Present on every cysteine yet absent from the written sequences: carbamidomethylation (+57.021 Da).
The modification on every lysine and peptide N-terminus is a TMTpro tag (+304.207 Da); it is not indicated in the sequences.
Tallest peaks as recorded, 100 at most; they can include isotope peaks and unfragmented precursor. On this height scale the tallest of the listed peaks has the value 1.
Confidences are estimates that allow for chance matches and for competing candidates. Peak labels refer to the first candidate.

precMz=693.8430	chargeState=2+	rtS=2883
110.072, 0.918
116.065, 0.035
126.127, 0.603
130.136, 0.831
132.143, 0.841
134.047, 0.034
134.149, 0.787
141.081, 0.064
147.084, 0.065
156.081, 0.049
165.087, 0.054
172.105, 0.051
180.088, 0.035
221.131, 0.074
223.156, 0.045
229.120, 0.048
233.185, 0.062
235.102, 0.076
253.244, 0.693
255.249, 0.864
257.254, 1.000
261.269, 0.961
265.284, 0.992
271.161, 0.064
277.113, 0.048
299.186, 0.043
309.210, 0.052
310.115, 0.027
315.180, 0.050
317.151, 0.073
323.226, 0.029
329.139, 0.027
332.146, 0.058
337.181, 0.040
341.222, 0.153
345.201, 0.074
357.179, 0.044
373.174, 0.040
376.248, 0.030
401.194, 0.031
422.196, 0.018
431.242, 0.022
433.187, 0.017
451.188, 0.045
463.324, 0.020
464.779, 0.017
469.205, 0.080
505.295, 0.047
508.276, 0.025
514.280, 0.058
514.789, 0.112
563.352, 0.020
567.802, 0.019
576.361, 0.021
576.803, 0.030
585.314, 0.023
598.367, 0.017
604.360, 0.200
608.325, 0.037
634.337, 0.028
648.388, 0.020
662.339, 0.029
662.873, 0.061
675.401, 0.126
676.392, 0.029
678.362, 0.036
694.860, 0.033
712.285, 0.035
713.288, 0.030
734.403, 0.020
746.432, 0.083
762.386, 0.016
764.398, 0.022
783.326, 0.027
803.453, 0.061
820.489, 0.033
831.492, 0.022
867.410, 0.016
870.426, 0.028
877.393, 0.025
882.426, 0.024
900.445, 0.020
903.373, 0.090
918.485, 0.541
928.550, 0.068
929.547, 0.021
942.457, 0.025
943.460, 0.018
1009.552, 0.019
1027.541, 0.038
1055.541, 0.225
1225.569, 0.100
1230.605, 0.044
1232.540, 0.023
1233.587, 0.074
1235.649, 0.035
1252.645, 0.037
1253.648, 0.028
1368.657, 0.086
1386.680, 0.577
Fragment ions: 332.146 [y3 +PTD], 469.205 [y4 +H], 712.285 [y7 +AGD], 783.326 [y8 +A], 376.248 [b1 +A], 505.295 [b2 +E], 604.360 [b3 +V], 675.401 [b4 +A], 746.432 [b5 +A], 803.453 [b6 +G], 918.485 [b7 +D], 1055.541 [b8 +H], 576.803 [b9²⁺ +P], 451.188 [y4-H2O], 567.802 [b9-H2O²⁺], 1235.649 [b10-H2O], 576.361 [a3], 1027.541 [a8], 1386.680 [parent], 310.115 [GDH internal], 110.072 [H immonium], 126.127 [reporter], 130.136 [reporter], 132.143 [reporter], 134.149 [reporter], 713.288 [y7+i]
Proposed sequence: AEVAAGDHPTD
Reliability: confident, 99%
Lower-ranked matches: none
PTMs: only the fixed ones
Chemical formula: C52[13C]7H92N14[15N]2O22
Theoretical neutral mass: 1385.6748 Da
Precursor mass error: -2.4 ppm
Explained intensity: 46%
Bonds covered: 9 of 10
Measured neutral mass: 1385.671 Da
Order not fixed by the main ion series: T10-D11

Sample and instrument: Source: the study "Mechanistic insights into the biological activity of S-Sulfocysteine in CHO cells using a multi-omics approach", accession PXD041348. Source organism: Cricetulus griseus. Digestion enzyme: trypsin. MS used: timsTOF Pro.